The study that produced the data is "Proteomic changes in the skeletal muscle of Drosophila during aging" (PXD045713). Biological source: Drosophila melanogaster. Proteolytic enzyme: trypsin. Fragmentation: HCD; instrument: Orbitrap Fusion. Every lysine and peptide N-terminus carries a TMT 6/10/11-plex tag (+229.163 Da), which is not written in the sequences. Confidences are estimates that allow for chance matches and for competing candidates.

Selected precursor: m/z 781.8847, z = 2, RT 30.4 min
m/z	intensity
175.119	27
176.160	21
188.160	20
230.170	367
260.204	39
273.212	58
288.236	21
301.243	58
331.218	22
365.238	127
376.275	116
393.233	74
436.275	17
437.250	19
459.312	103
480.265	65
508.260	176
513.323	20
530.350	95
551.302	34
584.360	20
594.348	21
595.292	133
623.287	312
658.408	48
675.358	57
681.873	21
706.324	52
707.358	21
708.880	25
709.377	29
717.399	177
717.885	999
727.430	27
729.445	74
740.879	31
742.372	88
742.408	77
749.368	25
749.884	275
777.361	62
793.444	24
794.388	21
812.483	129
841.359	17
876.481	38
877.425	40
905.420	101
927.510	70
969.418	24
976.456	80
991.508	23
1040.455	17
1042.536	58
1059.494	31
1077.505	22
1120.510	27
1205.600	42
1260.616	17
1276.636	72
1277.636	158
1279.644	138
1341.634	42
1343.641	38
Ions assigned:
- 376.28: y1 +K
- 594.35: y3 +AM(ox)
- 793.44: y5 +AQ
- 393.23: b1 +Y
- 508.26: b2 +D
- 623.29: b3 +D
- 841.36: b5 +M(ox)A
- 969.42: b6 +Q
- 1040.46: b7 +A
- 459.31: y2-CH4SO
- 530.35: y3-CH4SO
- 658.41: y4-CH4SO
- 729.45: y5-CH4SO
- 876.48: y6-CH4SO
- 991.51: y7-CH4SO
- 706.32: b4-CH4SO
- 777.36: b5-CH4SO
- 905.42: b6-CH4SO
- 976.46: b7-CH4SO
- 365.24: a1
- 480.27: a2
- 595.29: a3
- 749.88: precursor-CH4SO(2+)
- 230.17: intact tag
Peptide matches:
* YDDM(ox)AQAM(ox)K (prob. 99%)
Modifications: oxidation on M4 and oxidation on M8
Formula: C60[13C]8H109N13[15N]2O22S2
Calculated mass: 1561.7522 Da
Precursor mass error: +1.7 ppm
Share of listed intensity explained: 46%
Bond coverage: 8 of 8
Source protein: 14-3-3 protein zeta (14-3-3zeta, P29310)
Residues: 22-30
Organism: Drosophila melanogaster